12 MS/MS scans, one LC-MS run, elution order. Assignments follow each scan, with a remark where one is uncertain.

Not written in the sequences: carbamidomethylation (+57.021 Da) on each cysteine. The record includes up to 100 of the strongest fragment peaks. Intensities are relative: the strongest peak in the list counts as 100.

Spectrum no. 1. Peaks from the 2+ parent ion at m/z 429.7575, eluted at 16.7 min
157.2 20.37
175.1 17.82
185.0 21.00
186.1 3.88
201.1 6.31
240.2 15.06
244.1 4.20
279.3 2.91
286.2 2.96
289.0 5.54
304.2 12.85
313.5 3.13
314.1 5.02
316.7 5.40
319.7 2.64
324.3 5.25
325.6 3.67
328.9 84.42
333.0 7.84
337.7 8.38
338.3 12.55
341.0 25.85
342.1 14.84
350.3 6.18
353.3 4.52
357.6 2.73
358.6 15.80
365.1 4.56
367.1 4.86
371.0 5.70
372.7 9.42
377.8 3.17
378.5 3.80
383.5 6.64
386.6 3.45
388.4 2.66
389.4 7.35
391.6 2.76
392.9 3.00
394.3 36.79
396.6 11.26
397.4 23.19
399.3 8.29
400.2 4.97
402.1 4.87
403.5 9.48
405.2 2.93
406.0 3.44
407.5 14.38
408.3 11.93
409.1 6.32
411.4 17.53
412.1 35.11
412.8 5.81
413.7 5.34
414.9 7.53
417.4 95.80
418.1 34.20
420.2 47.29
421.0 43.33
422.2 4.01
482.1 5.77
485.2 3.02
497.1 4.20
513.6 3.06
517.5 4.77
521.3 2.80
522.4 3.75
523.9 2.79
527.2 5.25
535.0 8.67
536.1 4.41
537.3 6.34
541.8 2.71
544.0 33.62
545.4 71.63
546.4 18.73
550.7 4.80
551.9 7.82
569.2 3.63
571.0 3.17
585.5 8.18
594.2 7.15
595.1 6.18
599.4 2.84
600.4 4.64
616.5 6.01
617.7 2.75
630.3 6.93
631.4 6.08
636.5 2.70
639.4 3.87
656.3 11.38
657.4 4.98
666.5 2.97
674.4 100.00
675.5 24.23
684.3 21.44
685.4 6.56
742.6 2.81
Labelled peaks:
mz,ion
175.1,y1+ +R
304.2,y2+ +E
417.4,y3+ +L
545.4,y4+ +K
674.4,y5+ +E
337.7,y5++
394.3,y6++ +L
185.0,b2+ +AL
314.1,b3+ +E
684.3,b6+ +KLE
399.3,y3-H2O+
666.5,b6-H2O+
157.2,a2+ or y1-H2O+
656.3,y5-H2O+ or a6+
546.4,y4+ 13C
675.5,y5+ 13C
685.4,b6+ 13C
Sequences that fit: {"ALEKLER": 0.95}
Modified residues: none; Explained intensity: 39%; Bonds covered: 6 of 6; Species: Trypanosoma brucei

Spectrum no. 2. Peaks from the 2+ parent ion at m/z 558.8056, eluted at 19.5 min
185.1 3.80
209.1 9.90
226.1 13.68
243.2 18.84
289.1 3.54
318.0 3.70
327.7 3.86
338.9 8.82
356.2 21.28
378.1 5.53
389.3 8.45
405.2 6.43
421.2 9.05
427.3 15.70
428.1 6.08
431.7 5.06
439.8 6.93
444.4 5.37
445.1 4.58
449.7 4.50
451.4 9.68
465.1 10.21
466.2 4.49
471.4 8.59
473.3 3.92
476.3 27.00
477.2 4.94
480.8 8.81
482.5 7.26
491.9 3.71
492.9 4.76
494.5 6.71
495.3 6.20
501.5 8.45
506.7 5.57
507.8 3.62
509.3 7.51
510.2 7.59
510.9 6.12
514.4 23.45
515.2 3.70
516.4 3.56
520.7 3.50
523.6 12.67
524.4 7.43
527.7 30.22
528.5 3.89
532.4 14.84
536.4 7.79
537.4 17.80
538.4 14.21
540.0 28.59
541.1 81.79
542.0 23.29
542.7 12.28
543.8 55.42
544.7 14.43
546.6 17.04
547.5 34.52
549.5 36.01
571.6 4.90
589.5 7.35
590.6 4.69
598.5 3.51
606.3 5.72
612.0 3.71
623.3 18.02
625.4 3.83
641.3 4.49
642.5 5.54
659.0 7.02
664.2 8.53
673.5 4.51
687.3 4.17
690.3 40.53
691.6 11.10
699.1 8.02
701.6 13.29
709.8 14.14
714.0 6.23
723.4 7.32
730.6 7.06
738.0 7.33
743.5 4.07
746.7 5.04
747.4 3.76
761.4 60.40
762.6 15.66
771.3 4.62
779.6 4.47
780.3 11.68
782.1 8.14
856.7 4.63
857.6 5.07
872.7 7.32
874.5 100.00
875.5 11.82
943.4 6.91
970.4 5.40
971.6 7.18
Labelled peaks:
mz,ion
389.3,y4+
476.3,y5+ +S
589.5,y6+ +L
690.3,y7+ +T
761.4,y8+ +A
874.5,y9+ +I
243.2,b2+ +NQ
356.2,b3+ +I
427.3,b4+ +A
641.3,b6+ +TL
743.5,y8-H2O+
226.1,b2-NH3+
623.3,b6-H2O+
549.5,parent-H2O++
428.1,b4+ 13C
477.2,y5+ 13C
762.6,y8+ 13C
875.5,y9+ 13C
Sequences that fit: {"NQIATLSGGQK": 0.99}
Modified residues: none; Explained intensity: 34%; Bonds covered: 6 of 10; Species: Trypanosoma brucei

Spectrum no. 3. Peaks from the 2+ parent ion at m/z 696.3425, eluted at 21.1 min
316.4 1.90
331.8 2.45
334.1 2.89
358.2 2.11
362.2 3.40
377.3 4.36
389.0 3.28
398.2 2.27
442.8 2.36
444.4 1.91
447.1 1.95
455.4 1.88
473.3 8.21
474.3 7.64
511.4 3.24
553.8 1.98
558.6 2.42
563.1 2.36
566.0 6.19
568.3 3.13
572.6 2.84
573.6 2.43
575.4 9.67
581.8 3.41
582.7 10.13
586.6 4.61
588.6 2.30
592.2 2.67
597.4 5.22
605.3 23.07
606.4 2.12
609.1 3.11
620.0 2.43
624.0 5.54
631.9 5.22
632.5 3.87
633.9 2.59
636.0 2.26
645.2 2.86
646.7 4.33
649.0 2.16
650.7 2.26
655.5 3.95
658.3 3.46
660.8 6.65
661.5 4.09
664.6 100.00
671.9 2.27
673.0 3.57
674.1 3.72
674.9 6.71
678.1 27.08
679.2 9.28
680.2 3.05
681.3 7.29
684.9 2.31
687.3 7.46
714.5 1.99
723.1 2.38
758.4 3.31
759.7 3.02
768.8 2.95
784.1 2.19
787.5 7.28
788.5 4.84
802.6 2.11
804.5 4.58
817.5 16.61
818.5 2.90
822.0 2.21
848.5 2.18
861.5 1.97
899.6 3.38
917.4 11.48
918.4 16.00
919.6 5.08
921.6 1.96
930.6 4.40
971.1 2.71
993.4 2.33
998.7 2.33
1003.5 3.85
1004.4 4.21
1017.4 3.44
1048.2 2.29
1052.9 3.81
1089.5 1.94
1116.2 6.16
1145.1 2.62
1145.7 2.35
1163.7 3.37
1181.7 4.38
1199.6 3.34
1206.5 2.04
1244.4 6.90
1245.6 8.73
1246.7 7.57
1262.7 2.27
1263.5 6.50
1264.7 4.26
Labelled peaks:
mz,ion
605.3,y5+
817.5,y7+ +PD
930.6,y8+ +L
1206.5,y10+ +M(ox)E
1263.5,y11+ +G
575.4,b5+
787.5,b7+ +PD
1003.5,b9+ +SE
1245.6,b11+ +LE
606.4,y5+ 13C
818.5,y7+ 13C
1264.7,y11+ 13C
Sequences that fit: {"KGM(ox)ELPDSELEK": 0.90}
Modified residues: oxidation on M3; Explained intensity: 17%; Bonds covered: 7 of 11; Species: Trypanosoma brucei

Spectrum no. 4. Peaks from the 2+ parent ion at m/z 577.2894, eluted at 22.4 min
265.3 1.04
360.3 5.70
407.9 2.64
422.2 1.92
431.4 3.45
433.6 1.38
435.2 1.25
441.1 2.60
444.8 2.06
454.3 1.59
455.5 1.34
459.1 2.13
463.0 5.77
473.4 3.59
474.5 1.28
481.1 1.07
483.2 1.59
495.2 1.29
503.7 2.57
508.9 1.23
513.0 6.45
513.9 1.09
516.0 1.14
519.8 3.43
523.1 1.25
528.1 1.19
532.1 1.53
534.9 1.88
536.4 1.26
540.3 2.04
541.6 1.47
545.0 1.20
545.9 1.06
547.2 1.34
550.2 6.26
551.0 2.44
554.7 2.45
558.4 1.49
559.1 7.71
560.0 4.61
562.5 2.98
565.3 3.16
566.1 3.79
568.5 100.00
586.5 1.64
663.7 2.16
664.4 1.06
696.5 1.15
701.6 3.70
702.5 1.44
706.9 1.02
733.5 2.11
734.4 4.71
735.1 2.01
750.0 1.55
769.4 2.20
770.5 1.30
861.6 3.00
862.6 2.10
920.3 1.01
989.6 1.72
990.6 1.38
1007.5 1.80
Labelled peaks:
mz,ion
360.3,y3+ +GRK
473.4,y4+ +I
701.6,y6+ +DL
861.6,y7+ +C
431.4,y7++
513.0,y8++ +Y
540.3,a4+
568.5,parent-H2O++
474.5,y4+ 13C
702.5,y6+ 13C
862.6,y7+ 13C
Sequences that fit: {"EYCDLIGRK": 0.98}
Modified residues: only the fixed ones; Explained intensity: 54%; Bonds covered: 5 of 8; Species: Trypanosoma brucei

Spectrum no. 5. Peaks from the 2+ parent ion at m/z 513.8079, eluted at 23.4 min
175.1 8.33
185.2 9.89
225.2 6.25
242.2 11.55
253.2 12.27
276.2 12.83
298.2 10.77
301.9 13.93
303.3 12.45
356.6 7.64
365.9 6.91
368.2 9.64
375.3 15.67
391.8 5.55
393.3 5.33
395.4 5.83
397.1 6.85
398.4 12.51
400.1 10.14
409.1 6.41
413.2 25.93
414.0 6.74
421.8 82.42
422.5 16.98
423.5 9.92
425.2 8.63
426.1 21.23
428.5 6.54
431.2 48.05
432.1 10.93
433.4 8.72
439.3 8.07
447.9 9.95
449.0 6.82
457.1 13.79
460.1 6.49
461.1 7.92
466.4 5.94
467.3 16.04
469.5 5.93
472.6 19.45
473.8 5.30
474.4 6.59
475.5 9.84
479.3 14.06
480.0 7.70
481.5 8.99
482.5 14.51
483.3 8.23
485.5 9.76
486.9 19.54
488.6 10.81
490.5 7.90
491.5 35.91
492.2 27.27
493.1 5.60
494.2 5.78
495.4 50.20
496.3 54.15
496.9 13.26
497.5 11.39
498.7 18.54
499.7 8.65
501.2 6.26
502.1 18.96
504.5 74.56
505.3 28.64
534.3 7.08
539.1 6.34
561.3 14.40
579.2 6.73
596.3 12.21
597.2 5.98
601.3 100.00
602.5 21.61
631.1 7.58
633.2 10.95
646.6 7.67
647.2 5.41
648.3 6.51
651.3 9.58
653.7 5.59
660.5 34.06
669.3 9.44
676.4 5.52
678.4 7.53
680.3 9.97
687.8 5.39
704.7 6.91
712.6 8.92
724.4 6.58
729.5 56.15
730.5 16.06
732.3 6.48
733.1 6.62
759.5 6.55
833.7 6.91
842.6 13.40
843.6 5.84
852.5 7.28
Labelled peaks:
mz,ion
175.1,y1+ +R
303.3,y2+ +Q
431.2,y3+ +Q
601.3,y5+ +GI
729.5,y6+ +Q
842.6,y7+ +I
421.8,y7++
185.2,b2+ +IA
298.2,b3+ +I
426.1,b4+ +Q
596.3,b6+ +GI
724.4,b7+ +Q
852.5,b8+ +Q
413.2,y3-H2O+
504.5,parent-H2O++
432.1,y3+ 13C
597.2,b6+ 13C
602.5,y5+ 13C
730.5,y6+ 13C
843.6,y7+ 13C
Sequences that fit: {"IAIQGIQQR": 0.98}
Modified residues: none; Explained intensity: 37%; Bonds covered: 6 of 8; Species: Trypanosoma brucei

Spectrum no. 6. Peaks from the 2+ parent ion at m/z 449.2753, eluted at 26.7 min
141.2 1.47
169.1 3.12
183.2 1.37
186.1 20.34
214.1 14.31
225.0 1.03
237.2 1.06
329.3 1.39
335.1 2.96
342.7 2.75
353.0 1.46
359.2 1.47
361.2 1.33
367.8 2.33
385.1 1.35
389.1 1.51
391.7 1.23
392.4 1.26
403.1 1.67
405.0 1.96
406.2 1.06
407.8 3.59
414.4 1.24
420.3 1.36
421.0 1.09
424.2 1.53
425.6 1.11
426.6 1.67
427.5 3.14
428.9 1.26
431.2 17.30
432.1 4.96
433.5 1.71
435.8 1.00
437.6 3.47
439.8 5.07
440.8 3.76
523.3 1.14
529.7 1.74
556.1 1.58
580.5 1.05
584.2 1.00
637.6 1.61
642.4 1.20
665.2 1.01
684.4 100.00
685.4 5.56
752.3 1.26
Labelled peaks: -
Sequences that fit: unidentified

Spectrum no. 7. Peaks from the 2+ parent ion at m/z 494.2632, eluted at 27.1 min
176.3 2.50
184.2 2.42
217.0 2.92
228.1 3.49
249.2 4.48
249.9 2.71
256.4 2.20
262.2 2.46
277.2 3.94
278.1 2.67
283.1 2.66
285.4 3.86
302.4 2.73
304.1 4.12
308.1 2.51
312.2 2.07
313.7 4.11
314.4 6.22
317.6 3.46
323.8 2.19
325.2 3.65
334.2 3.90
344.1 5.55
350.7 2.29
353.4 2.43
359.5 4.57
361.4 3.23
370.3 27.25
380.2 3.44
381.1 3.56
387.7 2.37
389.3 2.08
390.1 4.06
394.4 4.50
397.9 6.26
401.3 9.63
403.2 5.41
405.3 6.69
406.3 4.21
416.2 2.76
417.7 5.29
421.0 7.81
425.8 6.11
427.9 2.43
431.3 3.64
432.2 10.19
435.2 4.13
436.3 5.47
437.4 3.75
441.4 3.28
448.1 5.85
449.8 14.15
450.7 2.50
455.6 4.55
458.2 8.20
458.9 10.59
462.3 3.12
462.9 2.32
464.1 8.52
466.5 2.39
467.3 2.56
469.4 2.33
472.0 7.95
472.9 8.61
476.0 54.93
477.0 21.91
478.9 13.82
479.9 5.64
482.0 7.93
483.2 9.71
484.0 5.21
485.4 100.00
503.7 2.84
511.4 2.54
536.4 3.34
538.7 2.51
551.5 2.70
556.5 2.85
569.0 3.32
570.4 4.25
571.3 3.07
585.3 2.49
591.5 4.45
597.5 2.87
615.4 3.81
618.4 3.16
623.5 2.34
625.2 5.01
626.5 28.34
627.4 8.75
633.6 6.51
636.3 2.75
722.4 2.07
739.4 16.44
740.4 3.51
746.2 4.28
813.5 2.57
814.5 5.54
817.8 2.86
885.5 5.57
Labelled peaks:
mz,ion
432.2,y3+ +AWR
626.5,y5+ +GH
739.4,y6+ +I
370.3,y6++
249.2,b2+ +FT
813.5,b7+
401.3,b4-H2O+
485.4,parent-H2O++
740.4,y6+ 13C
Sequences that fit: {"FTIGHAWR": 0.90}
Modified residues: none; Explained intensity: 30%; Bonds covered: 4 of 7; Species: Trypanosoma brucei

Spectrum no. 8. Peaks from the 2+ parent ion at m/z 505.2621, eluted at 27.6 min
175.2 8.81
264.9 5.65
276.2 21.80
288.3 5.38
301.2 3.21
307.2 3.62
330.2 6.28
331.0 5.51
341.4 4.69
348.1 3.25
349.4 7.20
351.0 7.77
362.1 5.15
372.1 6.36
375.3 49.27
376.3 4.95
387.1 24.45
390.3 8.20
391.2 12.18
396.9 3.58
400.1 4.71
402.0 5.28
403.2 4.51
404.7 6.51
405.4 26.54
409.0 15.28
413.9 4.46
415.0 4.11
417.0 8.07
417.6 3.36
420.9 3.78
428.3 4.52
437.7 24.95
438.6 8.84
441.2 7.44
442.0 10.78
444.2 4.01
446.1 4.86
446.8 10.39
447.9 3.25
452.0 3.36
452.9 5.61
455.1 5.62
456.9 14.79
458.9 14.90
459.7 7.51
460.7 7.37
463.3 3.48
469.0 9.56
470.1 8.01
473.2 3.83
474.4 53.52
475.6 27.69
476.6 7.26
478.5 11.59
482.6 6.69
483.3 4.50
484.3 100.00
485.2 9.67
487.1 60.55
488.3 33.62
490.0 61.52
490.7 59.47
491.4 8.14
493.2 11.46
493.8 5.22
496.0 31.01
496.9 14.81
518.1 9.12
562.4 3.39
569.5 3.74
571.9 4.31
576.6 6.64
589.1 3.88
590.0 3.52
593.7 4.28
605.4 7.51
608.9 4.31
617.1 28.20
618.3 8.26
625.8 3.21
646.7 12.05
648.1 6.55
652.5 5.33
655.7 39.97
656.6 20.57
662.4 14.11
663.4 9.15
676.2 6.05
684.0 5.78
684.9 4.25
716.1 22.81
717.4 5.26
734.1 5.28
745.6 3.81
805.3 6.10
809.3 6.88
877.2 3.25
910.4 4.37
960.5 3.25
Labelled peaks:
mz,ion
175.2,y1+ +R
276.2,y2+ +T
375.3,y3+ +V
474.4,y4+ +V
605.4,y5+ +M
662.4,y6+ +G
330.2,b3-H2O+
387.1,b4-H2O+
405.4,y7++ or b4+
496.0,parent-H2O++
376.3,y3+ 13C
Sequences that fit: {"EAFGMVVTR": 0.98}
Modified residues: none; Explained intensity: 20%; Bonds covered: 6 of 8

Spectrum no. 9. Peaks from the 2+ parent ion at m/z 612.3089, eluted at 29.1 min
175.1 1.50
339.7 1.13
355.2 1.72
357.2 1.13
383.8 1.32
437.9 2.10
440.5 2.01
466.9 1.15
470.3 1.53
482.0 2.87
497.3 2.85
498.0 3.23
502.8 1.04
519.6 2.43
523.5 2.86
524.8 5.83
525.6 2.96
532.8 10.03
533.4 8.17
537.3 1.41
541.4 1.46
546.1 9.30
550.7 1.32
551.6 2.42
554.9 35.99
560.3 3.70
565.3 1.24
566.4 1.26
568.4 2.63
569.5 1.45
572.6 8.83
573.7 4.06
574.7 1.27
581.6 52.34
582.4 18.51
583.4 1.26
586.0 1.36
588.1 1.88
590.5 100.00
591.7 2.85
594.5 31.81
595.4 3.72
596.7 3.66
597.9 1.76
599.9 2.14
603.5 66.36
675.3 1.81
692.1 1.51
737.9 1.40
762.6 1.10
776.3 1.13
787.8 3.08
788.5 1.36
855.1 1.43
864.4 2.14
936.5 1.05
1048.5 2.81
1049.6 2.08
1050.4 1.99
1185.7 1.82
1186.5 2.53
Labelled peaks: -
Sequences that fit: not identified

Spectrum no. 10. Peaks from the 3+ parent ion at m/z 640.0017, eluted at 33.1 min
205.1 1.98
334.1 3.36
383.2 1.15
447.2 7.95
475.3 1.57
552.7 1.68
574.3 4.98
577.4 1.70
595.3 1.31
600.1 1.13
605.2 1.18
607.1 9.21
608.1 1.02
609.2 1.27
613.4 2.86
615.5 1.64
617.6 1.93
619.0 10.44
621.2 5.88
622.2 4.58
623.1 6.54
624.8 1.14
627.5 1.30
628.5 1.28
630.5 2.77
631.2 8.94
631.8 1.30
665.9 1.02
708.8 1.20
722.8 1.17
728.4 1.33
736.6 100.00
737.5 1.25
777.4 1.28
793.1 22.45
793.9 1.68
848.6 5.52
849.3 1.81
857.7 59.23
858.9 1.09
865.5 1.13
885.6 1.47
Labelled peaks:
mz,ion
574.3,y5+
630.5,y11++
736.6,y13++ +PD
793.1,y14++ +L
857.7,y15++ +E
334.1,b3+ +GM(ox)E
447.2,b4+ +L
848.6,y15-H2O++
631.2,a6+
Sequences that fit: {"GM(ox)ELPDSELEKVVSLQK": 0.90}
Modified residues: oxidation on M2; Explained intensity: 74%; Bonds covered: 5 of 16; Species: Trypanosoma brucei

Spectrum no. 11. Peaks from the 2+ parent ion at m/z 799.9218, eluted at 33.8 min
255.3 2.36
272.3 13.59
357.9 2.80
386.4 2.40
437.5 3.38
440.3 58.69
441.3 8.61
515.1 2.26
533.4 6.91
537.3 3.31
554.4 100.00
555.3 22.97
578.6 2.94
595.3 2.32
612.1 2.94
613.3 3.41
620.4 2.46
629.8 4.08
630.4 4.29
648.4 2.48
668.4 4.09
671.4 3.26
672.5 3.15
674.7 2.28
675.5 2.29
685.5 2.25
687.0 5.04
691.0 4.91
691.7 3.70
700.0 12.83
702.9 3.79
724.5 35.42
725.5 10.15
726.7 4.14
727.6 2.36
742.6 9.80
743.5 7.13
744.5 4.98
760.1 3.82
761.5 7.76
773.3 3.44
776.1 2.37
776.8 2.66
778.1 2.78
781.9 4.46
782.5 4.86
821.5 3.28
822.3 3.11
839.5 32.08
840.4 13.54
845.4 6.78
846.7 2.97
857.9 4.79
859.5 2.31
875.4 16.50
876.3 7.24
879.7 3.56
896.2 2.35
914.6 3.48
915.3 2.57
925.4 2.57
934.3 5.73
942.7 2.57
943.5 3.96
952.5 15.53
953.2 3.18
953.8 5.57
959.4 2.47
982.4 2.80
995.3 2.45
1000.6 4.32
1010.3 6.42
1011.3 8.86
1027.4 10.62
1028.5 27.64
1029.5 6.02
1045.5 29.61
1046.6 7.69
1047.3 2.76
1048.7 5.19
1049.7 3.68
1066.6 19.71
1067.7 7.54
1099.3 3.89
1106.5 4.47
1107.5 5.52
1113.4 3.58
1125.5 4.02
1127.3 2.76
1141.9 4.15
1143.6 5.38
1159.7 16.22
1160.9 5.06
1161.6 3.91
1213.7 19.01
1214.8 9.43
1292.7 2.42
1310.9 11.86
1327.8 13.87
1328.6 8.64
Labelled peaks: -
Sequences that fit: not identified

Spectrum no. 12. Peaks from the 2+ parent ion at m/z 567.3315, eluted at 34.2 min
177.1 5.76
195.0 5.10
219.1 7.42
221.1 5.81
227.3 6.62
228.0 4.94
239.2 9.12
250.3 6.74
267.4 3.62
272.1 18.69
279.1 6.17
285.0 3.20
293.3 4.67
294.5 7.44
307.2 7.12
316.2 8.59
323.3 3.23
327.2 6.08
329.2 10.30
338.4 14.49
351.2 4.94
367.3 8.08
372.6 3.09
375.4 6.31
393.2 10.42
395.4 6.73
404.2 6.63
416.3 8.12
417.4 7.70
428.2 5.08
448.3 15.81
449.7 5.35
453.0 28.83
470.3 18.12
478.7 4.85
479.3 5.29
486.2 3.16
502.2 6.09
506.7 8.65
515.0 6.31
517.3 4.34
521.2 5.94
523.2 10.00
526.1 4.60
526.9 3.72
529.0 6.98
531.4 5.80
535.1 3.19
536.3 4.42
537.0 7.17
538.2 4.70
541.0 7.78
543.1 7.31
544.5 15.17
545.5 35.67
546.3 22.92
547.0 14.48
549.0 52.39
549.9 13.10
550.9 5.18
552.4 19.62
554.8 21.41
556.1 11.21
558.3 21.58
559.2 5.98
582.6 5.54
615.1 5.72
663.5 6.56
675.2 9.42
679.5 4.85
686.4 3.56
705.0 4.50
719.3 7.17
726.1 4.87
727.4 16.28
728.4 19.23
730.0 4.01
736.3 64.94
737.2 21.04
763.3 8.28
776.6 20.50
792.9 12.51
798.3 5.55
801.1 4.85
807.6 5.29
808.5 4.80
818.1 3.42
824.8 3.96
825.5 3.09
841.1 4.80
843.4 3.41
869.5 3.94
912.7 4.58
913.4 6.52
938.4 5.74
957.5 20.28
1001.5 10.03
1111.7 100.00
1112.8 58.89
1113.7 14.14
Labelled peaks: -
Sequences that fit: no peptide assigned

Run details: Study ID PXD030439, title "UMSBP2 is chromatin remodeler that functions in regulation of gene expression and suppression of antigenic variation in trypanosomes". Source organism: Trypanosoma brucei. The sample: material: cell lysate; treatment: affinity pull-down with TbUMSBP2 bait; extract: high-salt eluate, SDS-PAGE gel band, tryptic digest. Digestion of the proteins employed trypsin. Acquisition details: instrument LTQ Orbitrap, fragmentation CID. Fragments were measured at unit resolution, so match them within 0.5 m/z.